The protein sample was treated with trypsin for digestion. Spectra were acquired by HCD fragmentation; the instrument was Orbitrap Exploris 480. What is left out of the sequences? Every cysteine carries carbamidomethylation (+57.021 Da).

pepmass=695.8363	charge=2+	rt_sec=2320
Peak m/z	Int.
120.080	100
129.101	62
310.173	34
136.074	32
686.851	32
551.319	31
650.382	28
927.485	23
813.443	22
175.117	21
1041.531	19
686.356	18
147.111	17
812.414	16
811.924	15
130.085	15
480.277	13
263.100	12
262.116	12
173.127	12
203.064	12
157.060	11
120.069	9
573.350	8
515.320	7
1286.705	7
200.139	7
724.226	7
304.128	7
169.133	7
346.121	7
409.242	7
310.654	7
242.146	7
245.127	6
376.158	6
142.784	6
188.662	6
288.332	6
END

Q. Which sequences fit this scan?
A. SDFNNYVAAVYK (prob. 99%)

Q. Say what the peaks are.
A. 120.080 is Imm-F, 129.101 is y1-H2O, 130.085 is y1-NH3, 136.074 is Imm-Y, 147.111 is y1, 203.064 is b2, 242.146 is int VAA, 262.116 is int FN, 263.100 is int DF, 310.173 is y2, 376.158 is int FNN, 409.242 is y3, 480.277 is y4, 551.319 is y5, 650.382 is y6, 813.443 is y7, 927.485 is y8, 1041.531 is y9